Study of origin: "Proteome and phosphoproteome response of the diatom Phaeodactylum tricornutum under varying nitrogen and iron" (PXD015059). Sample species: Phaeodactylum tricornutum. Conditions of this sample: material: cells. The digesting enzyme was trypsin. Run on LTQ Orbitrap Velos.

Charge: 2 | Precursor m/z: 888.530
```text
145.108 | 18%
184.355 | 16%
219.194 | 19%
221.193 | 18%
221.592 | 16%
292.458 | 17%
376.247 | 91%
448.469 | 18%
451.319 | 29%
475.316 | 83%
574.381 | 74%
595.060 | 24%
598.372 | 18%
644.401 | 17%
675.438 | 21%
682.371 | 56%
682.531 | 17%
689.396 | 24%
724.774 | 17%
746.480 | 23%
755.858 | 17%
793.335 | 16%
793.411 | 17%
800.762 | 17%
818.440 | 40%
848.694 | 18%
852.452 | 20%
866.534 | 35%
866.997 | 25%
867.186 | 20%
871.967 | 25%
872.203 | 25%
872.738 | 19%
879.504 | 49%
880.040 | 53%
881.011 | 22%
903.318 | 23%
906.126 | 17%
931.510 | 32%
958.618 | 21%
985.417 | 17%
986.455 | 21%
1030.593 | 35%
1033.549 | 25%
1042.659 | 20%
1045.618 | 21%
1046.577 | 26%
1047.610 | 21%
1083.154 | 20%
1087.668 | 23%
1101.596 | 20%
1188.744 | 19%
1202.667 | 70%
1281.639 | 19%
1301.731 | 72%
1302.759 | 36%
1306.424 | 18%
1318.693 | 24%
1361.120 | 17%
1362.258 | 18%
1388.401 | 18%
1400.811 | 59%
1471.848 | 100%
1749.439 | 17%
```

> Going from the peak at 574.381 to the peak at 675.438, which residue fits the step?
The residue mass of threonine (T) is 101.048, which matches the gap of 101.057.

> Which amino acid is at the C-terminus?
R = arginine.

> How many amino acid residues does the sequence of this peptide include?
Its length is 15 residues.

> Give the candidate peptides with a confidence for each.
[iTRAQ8plex]-AVVTAVLETLGTAAR - high, 99%

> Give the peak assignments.
689.396 y(7), 818.440 y(8), 931.510 y(9), 1030.593 y(10), 1202.667 y(12), 1301.731 y(13), 1400.811 y(14), 376.247 b(1), 475.316 b(2), 574.381 b(3), 675.438 b(4), 746.480 b(5), 958.618 b(7), 1087.668 b(8)